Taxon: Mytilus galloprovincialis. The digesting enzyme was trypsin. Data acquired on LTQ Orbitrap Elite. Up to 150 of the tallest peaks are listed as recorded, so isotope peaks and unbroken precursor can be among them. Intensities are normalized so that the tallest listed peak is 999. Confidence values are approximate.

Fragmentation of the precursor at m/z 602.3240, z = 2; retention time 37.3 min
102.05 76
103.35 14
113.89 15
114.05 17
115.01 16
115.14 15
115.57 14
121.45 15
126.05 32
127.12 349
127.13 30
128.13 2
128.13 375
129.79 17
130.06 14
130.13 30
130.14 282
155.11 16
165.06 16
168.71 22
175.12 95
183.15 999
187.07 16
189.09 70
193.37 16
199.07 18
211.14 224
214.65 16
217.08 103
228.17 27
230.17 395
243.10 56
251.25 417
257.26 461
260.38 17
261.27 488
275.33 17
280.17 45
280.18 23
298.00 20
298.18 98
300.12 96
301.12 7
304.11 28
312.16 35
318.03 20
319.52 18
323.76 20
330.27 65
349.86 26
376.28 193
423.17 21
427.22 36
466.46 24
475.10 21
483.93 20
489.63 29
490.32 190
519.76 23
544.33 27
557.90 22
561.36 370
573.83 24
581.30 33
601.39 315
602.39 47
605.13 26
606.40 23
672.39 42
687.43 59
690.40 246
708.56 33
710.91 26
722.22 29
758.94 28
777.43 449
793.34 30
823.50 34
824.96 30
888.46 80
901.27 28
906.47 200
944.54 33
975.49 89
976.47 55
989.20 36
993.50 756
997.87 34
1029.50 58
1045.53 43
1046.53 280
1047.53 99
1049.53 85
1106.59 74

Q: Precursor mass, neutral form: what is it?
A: 1202.633 Da, found by subtracting 1.00728 from the m/z and multiplying the difference by 2.

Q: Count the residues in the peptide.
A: 9 amino acid residues.

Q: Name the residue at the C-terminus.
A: Lysine [K].

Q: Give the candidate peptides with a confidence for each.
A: PISESEANK(tmt)
Match probability: 99%
Competing matches: nothing close

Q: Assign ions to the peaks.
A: 183.15 a_2, 993.50 y_7, 777.43 y_5, 230.17 intact tag, 128.13 tag reporter, 561.36 y_3, 127.12 tag reporter, 130.14 tag reporter, 690.40 y_4, 211.14 b_2, 906.47 y_6, 376.28 y_1, 490.32 y_2, 217.08 internal-SE, 298.18 b_3, 975.49 y_7-H2O, 888.46 y_6-H2O, 102.05 imm(E), 1106.59 y_8, 189.09 internal-SE-CO, 976.47 y_7-NH3, 280.17 b_3-H2O, 672.39 y_4-H2O, 427.22 b_4, 130.13 tag reporter, 127.13 tag reporter, 304.11 internal-SES, 544.33 y_3-NH3, 199.07 internal-SE-H2O, 128.13 tag reporter

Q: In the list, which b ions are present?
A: b2, b3 and b4.

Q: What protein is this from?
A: Sulfhydryl light chain (MGAL_10B003648, A0A8B6FBT9), residues 2 to 10.

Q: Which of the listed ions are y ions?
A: y1, y2, y3, y4, y5, y6, y7 and y8.